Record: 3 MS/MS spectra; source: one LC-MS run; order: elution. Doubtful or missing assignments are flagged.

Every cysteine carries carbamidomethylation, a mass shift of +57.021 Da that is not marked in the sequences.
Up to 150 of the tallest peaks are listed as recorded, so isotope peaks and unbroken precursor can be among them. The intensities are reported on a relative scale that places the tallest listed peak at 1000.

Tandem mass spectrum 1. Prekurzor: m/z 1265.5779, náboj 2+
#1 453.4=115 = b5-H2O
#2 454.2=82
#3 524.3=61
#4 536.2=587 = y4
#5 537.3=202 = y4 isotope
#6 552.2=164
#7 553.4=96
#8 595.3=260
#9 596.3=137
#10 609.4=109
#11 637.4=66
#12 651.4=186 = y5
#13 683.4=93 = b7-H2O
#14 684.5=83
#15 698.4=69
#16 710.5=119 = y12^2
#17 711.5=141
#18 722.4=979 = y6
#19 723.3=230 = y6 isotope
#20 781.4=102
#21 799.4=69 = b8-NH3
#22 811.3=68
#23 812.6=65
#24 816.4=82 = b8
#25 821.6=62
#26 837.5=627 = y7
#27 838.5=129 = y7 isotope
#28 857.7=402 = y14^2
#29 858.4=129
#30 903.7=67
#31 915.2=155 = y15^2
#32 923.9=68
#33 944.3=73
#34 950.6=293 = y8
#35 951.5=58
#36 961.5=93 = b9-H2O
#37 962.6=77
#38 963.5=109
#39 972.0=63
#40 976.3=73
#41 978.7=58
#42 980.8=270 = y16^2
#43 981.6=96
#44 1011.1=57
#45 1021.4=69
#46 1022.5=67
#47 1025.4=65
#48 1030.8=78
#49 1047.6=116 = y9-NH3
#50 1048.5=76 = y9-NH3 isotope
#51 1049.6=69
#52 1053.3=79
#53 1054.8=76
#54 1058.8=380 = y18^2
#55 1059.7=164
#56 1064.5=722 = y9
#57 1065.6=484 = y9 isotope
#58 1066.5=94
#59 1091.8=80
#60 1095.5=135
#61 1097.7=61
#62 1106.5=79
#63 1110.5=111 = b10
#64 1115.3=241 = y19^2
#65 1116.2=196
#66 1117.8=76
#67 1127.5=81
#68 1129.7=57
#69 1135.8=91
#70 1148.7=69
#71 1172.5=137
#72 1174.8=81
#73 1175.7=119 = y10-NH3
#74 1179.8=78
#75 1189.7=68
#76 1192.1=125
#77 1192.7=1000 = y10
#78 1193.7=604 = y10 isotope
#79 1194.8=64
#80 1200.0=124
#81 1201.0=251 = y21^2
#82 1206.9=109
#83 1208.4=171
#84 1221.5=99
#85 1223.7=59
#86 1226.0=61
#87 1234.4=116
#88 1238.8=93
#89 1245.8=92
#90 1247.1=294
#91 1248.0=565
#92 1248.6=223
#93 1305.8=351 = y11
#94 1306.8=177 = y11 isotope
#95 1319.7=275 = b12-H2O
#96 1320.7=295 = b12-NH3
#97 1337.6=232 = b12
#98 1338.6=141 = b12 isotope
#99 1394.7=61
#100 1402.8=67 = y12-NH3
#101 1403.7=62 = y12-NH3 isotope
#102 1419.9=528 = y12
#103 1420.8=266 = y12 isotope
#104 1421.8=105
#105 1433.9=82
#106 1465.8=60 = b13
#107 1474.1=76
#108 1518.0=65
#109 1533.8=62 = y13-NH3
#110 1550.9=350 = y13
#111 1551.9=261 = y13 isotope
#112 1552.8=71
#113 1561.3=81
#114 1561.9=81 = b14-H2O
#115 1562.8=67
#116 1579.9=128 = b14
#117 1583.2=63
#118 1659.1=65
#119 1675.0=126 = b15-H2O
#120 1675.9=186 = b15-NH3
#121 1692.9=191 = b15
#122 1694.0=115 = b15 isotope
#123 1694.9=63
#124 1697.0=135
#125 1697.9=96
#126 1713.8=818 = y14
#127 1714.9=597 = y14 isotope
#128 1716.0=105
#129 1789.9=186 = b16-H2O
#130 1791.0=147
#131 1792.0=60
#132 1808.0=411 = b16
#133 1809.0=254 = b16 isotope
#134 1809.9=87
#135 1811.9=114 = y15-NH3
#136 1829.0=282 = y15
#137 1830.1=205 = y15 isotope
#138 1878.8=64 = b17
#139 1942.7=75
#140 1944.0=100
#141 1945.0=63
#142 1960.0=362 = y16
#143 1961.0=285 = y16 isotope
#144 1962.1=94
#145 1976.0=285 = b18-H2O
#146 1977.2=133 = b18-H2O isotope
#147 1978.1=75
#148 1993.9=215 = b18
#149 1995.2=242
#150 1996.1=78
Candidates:
- EGNIGVMDYMNIKNIDADTEMR picked at isotope +1: 0.98
Monoisotopic mass: 2528.1345 Da | Intensity explained: 66% | Species: Bacillus subtilis

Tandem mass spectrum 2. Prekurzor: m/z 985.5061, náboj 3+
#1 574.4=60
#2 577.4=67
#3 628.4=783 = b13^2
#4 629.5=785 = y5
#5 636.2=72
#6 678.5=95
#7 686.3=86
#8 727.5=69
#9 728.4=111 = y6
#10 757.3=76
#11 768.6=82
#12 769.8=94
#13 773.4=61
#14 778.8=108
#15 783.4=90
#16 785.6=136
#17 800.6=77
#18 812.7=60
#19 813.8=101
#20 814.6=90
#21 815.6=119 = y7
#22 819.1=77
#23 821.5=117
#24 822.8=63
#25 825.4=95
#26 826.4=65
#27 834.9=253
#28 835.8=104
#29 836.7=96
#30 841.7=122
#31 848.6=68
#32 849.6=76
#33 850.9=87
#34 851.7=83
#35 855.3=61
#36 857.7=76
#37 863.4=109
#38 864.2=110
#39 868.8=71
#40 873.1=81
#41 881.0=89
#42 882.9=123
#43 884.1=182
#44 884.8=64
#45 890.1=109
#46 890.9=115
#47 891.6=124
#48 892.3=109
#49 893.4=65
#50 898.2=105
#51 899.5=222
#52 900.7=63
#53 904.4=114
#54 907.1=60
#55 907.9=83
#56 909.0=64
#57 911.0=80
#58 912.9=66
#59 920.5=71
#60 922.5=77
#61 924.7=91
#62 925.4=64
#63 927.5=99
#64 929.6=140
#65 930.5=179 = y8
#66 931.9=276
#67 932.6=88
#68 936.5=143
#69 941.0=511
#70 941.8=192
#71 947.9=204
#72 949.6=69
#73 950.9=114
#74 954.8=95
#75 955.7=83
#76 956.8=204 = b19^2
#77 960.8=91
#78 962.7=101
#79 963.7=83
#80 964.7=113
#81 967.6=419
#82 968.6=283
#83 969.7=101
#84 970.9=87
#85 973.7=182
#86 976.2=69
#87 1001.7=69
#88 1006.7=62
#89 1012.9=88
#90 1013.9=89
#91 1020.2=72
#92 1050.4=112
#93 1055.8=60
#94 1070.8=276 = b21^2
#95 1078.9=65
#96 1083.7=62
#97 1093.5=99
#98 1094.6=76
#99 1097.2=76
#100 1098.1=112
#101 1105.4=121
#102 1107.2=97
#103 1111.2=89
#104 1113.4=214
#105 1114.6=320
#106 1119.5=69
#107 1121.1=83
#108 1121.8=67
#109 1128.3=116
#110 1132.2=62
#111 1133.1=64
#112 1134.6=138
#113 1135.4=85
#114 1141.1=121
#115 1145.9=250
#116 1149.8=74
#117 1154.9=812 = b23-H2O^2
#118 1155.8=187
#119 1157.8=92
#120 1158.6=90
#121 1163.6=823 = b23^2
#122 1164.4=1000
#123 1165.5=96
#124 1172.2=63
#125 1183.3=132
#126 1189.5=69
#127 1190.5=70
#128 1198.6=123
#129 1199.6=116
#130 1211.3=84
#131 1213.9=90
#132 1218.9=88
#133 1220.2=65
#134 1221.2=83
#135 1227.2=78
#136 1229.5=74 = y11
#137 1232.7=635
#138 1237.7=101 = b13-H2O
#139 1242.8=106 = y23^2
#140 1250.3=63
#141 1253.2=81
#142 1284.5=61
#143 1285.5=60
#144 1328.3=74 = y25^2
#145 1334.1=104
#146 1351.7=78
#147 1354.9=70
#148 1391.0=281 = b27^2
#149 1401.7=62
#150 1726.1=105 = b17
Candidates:
- AVEGNTALANKSVEELVADLN(+0.98)SVPEN(+0.98)IR: 0.50
- AVEGNTALANKSVEELVADLN(+0.98)SVPENIR(+0.98): 0.25
- AVEGNTALANKSVEELVADLN(+0.98)SVPENIR picked at isotope +1: 0.10
- AVEGNTALANKSVEELVADLNSVPEN(+0.98)IR picked at isotope +1: 0.10
Species: Bacillus subtilis

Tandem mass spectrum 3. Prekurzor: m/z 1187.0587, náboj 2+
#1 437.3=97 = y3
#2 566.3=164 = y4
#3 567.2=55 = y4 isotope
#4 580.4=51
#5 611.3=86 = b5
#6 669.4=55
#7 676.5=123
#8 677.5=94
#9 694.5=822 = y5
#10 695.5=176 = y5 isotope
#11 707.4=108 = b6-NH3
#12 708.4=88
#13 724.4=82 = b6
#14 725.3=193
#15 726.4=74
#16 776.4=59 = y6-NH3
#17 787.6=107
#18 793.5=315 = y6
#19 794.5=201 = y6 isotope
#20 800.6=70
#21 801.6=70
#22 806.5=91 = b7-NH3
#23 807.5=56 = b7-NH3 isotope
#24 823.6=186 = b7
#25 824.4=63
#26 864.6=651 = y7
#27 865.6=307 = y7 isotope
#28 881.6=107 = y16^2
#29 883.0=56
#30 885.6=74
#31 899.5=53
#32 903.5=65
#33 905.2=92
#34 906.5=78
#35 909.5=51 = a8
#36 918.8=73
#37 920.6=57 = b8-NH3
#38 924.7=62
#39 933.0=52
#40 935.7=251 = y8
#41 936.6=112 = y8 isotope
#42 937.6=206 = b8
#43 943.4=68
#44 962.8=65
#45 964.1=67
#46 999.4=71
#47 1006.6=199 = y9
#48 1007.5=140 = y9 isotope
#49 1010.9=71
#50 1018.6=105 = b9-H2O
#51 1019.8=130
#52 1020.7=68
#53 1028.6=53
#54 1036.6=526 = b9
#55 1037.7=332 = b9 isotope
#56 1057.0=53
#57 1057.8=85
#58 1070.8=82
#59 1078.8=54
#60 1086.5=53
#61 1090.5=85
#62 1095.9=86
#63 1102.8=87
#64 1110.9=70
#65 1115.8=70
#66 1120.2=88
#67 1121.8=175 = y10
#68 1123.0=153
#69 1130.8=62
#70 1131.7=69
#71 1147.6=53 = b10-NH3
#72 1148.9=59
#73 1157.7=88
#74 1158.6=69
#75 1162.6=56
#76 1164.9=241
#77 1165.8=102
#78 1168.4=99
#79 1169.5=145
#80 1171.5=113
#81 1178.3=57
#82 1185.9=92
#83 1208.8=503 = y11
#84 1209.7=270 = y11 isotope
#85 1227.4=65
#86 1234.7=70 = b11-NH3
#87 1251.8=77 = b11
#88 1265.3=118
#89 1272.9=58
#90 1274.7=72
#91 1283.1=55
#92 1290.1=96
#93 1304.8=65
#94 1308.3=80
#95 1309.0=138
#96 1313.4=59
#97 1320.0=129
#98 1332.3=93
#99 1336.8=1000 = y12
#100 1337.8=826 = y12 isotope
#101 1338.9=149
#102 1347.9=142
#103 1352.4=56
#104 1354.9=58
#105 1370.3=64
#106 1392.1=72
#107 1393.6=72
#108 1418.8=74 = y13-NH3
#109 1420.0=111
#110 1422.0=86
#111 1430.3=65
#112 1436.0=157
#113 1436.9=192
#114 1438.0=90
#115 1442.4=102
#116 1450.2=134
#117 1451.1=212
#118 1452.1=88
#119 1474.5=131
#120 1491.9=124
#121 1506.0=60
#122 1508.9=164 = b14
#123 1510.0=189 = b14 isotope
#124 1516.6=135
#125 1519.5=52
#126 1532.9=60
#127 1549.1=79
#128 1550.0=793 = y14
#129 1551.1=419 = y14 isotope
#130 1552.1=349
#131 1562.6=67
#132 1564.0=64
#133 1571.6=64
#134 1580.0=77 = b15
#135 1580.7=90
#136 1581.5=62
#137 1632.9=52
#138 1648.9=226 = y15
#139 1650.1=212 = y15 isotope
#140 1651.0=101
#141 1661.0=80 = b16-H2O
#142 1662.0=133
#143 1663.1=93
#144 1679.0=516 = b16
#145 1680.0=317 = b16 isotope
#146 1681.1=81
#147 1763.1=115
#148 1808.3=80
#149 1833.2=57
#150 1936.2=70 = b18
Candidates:
- DGFYQIVNVQSDAAAVQEFDR picked at isotope +1: 0.75
- DGFYQIVNVQ(+0.98)SDAAAVQEFDR: 0.15
Species: Bacillus subtilis

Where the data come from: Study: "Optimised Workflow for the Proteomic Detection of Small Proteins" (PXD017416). Source organism: Bacillus subtilis subsp. subtilis str. 168. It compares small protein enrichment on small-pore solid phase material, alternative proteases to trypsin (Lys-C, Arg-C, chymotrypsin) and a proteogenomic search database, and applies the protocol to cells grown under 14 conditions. The sample: strain: 168 trp+; material: cells (intracellular proteins); extract: Arg-C digest; method: LTQ Orbitrap Elite, CID. The sample was digested using trypsin. The technique used to fragment the peptides was CID. Fragment m/z values are accurate only to about 0.5.